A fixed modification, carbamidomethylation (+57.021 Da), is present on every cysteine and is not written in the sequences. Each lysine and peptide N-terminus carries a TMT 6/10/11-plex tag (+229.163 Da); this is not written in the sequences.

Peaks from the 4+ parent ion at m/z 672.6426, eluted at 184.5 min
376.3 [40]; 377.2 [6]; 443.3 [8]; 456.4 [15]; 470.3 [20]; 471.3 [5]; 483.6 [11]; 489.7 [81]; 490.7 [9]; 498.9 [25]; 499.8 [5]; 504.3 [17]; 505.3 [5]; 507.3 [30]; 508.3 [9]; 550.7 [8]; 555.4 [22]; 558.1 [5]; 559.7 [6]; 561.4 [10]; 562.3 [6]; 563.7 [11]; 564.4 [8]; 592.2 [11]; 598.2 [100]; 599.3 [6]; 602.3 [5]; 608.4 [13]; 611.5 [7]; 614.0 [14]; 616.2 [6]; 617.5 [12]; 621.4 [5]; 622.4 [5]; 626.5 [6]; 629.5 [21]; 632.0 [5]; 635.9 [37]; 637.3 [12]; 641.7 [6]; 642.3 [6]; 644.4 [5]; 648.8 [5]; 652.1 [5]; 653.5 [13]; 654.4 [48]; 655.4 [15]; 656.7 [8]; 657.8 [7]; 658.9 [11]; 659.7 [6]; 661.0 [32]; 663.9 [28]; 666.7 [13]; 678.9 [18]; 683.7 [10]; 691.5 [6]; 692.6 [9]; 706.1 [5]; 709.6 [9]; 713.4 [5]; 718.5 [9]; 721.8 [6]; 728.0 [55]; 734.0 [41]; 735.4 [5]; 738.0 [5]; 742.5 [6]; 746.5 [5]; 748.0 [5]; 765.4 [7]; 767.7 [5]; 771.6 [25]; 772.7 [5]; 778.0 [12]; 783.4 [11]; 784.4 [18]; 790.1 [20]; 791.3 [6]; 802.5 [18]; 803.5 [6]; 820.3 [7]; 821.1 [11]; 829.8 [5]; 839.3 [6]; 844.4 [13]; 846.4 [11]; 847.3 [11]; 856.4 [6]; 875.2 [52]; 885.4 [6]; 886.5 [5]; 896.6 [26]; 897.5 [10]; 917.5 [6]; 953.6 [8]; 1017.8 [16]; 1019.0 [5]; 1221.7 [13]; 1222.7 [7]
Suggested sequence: FIAPSGHGLKPLDIEFMK, 0.99
Elemental formula: C118[13C]12H206N25[15N]3O30S
Calculated monoisotopic mass: 2686.5489 Da
Backbone bonds with an ion: 11 of 17
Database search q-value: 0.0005
Peptide ends: one end was not made by the enzyme
Marked peaks: 376.3 -> y1, 507.3 -> y2, 654.4 -> y3, 783.4 -> y4, 1221.7 -> y8, 790.1 -> y9²⁺, 846.4 -> y10²⁺, 875.2 -> y11²⁺, 561.4 -> b3, 802.5 -> b6, 470.3 -> b7²⁺, 498.9 -> b8²⁺, 555.4 -> b9²⁺, 734.0 -> b10²⁺, 489.7 -> b10³⁺, 598.2 -> b13³⁺, 635.9 -> b14³⁺, 1017.8 -> b15²⁺, 728.0 -> b16³⁺, 637.3 -> y3-NH3, 896.6 -> y5 or b13²⁺, 508.3 -> y2+i, 655.4 -> y3+i, 803.5 -> b6+i, 1222.7 -> y8+i

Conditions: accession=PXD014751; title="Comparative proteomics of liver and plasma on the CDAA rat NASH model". The sample was sourced from Rattus norvegicus. Recorded for this sample: strain: Han Wistar (RjHan:WI); time: 12 weeks on diet; diet: CDAA and CSAA animals mixed in one TMT plex. The proteins underwent trypsin digestion. Spectra were recorded on Orbitrap Fusion Lumos using CID fragmentation. Expect fragment mass errors of up to 0.5 m/z.